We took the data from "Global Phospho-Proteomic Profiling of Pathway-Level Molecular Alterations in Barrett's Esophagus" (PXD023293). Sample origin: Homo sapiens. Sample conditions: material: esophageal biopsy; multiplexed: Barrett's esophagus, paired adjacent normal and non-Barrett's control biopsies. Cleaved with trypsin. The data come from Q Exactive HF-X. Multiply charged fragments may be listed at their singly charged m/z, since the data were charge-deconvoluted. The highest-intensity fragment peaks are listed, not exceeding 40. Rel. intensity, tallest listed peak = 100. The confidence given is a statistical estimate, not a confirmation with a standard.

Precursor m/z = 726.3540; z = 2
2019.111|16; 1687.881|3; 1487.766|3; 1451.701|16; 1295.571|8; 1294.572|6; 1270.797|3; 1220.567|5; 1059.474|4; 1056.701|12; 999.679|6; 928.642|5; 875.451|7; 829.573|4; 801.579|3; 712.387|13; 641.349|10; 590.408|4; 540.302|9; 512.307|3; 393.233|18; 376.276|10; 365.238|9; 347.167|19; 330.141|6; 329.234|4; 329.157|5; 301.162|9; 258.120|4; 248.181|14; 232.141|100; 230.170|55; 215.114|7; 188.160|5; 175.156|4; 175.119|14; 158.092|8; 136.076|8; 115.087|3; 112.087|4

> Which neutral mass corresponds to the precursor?
1450.693 Da = 2 × (m/z − 1.00728).

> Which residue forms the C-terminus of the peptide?
Arginine, i.e. R.

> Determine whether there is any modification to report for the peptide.
Yes, it has a TMT 6/10/11-plex tag on the N-terminus and deamidation on N8.

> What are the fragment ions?
175.119  y1 +R
232.141  y2 +G
347.167  y3 +N(+0.98)
1059.474  y9
393.233  b1 +(+229.16)-Y
540.302  b2 +F
641.349  b3 +T
712.387  b4 +A
875.451  b5 +Y
1220.567  b8 +TEN(+0.98)
158.092  y1-NH3
215.114  y2-NH3
329.157  y3-H2O
330.141  y3-NH3
365.238  a1
512.307  a2
1451.701  p
112.087  immonium R-NH3
136.076  immonium Y
230.170  cleaved tag

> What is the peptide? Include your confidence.
1. (+229.16)-YFTAYTEN(+0.98)GR | almost certain, 99%

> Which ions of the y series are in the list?
y1, y2, y3 and y9.